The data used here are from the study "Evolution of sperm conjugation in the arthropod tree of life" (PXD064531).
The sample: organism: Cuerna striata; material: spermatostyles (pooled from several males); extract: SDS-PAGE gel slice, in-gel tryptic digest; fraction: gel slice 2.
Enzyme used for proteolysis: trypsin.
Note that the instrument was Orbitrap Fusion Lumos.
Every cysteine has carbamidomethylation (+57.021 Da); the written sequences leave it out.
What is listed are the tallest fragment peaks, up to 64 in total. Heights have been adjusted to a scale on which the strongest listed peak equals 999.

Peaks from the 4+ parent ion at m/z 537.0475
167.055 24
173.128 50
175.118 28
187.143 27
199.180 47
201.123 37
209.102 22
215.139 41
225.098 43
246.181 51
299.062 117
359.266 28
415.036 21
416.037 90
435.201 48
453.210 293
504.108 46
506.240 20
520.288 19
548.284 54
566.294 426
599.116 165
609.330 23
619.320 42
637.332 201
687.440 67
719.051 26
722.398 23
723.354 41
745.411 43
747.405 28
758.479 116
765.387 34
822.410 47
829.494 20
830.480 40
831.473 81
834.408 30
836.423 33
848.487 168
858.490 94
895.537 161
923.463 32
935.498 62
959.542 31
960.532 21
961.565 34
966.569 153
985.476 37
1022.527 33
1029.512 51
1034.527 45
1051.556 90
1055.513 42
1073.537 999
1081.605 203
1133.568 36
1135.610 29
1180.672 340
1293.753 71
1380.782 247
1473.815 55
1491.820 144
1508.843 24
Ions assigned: [(246.181, "y2"), (359.266, "y3"), (687.440, "y6"), (758.479, "y7"), (895.537, "y8"), (966.569, "y9"), (1081.605, "y10"), (1180.672, "y11"), (1293.753, "y12"), (1380.782, "y13"), (1508.843, "y14"), (225.098, "b2"), (453.210, "b4"), (566.294, "b5"), (637.332, "b6"), (765.387, "b7"), (1491.820, "y14-NH3"), (435.201, "b4-H2O"), (548.284, "b5-H2O"), (619.320, "b6-H2O"), (834.408, "b8-H2O"), (173.128, "int. SI-CO"), (201.123, "int. SI"), (209.102, "int. AH")]
Interpretation: HSIDLAQSIVDAHATQVLVK 99%
Monoisotopic mass: 2144.1590 Da; Explained intensity: 50%; Order not fixed by the main ion series: H1-S2, I3-D4, T15-V17, V19-K20